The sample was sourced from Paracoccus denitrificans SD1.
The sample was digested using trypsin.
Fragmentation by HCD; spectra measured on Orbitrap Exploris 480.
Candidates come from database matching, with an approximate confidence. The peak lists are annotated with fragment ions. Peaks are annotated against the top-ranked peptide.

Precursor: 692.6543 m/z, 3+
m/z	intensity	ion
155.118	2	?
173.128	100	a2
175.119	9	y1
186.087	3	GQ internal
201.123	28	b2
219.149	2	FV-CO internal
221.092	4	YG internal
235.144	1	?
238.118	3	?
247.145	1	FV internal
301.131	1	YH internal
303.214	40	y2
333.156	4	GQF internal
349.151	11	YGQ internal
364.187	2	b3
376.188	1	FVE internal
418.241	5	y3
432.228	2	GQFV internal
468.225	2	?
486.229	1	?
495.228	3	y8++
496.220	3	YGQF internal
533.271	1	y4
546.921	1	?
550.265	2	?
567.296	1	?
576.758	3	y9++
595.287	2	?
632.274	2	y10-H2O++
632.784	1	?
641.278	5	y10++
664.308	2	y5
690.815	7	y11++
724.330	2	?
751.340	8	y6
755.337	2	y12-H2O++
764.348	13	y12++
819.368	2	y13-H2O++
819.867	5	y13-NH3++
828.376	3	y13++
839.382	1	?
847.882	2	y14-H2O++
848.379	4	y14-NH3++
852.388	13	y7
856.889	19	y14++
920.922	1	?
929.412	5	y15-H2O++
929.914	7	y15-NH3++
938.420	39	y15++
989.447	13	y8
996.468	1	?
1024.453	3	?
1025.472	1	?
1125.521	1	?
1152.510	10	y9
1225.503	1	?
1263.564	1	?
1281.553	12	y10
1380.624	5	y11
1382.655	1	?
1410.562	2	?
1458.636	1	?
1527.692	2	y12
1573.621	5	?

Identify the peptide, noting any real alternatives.
TVYGQFVEYHTSMDDKR - 99%

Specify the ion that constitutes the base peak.
m/z 173.128 corresponds to a2, i.e. the first 2 residues (TV), charge 1+, minus CO.

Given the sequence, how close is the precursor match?
Theoretical m/z = 692.6546, thus error = -0.4 ppm.

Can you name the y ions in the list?
y1, y2, y3, y4, y5, y6, y7, y8, y9, y10, y11, y12, y13, y14 and y15.

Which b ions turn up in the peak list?
b2 and b3.